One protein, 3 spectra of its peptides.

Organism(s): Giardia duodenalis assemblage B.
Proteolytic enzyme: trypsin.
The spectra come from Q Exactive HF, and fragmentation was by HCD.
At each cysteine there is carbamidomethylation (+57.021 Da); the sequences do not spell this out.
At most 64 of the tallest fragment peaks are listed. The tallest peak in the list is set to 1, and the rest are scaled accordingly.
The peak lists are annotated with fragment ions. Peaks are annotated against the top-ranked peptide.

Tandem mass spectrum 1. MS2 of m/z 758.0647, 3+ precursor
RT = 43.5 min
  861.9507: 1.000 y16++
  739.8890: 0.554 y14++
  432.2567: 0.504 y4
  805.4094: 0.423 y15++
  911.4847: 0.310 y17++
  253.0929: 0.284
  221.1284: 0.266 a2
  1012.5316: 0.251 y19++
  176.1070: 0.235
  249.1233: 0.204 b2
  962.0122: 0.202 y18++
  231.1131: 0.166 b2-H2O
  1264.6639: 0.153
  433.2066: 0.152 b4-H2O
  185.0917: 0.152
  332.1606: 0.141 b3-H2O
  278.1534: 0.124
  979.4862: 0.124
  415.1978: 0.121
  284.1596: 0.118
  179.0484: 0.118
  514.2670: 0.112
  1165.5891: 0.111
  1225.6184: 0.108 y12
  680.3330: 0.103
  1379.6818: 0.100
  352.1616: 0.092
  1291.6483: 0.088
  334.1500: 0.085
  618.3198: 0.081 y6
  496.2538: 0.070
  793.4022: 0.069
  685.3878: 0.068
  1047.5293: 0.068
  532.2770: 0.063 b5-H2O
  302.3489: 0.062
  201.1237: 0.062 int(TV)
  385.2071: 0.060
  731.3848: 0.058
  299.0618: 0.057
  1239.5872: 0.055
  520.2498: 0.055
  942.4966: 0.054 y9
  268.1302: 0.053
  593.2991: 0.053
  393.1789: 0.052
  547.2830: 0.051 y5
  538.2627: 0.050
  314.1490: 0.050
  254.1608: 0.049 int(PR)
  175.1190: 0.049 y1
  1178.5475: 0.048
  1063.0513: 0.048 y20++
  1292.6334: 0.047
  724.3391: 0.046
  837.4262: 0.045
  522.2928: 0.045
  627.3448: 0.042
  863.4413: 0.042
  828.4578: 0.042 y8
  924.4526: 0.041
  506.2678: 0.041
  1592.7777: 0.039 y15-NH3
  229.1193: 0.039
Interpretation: FTTTVLMPRPGENPLADGVTR
Conf.: confident
Likely also present: HDVSVWLSSIDMK/2 at m/z 758.88, with 253.0929: b2; 278.1534: y2; 352.1616: b3; 393.1789: y3; 506.2678: y4; 538.2627: b5; 593.2991: y5; 680.3330: y6; 724.3391: b6; 837.4262: b7; 924.4526: b8; 979.4862: y8; 1165.5891: y10; 1264.6639: y11; 1379.6818: y12

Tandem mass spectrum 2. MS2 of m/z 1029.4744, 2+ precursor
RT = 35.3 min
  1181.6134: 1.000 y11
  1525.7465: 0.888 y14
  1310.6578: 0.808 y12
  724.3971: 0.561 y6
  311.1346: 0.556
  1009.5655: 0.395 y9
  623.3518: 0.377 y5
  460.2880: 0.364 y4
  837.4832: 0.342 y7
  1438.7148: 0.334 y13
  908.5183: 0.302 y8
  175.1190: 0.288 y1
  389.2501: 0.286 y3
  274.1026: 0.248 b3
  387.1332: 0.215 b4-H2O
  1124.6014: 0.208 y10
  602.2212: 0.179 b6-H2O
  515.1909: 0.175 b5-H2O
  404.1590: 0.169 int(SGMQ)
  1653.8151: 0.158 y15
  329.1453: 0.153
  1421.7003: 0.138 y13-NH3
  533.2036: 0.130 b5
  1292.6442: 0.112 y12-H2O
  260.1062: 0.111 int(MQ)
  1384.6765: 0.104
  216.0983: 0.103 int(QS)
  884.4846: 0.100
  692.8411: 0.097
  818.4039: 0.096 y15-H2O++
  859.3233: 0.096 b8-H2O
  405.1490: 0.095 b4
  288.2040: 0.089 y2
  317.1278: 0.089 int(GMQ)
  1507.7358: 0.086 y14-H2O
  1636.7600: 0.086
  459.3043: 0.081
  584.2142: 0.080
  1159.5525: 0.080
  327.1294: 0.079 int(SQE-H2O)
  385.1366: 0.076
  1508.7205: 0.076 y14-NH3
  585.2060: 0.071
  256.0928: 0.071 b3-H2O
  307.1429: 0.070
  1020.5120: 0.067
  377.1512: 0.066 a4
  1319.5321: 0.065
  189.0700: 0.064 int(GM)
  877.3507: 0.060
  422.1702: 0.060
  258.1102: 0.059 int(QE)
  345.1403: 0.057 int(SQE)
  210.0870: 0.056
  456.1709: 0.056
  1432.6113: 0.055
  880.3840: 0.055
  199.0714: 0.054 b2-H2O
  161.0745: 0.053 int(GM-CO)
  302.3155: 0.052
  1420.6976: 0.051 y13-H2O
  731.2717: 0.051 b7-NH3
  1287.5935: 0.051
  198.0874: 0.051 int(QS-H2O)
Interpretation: ESGMQSQEGDTALTYATIR
Conf.: confident

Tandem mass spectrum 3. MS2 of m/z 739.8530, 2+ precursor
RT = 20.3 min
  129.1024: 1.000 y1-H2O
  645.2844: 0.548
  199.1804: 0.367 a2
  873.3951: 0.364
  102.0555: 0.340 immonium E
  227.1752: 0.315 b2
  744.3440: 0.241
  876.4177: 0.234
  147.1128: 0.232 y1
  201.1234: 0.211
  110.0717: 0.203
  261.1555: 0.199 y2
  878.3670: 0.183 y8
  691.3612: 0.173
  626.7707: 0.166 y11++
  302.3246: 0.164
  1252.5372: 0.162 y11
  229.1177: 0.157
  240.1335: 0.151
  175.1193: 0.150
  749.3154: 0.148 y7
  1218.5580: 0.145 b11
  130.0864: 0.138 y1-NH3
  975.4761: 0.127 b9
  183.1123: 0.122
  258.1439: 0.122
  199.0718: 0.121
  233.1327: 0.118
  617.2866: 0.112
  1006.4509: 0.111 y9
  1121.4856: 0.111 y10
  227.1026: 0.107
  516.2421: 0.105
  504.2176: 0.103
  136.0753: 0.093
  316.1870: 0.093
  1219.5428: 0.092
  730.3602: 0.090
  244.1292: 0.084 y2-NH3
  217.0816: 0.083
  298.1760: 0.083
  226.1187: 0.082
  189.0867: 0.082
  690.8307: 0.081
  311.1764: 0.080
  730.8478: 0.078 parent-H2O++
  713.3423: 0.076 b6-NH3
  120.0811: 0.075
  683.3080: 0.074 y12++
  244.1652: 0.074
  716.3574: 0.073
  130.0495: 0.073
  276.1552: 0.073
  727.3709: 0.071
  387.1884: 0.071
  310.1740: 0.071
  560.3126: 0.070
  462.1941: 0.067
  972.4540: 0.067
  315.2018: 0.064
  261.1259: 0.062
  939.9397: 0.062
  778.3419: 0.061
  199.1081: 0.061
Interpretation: LLMDKEGGMQDNK
Conf.: confident

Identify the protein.
non-specific serine/threonine protein kinase (QR46_3555, A0A132NQZ6).

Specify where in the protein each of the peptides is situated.
FTTTVLMPRPGENPLADGVTR (455-475), LLMDKEGGMQDNK (521-533), ESGMQSQEGDTALTYATIR (557-575).

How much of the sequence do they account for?
Together they cover 53 out of 650 residues (8%).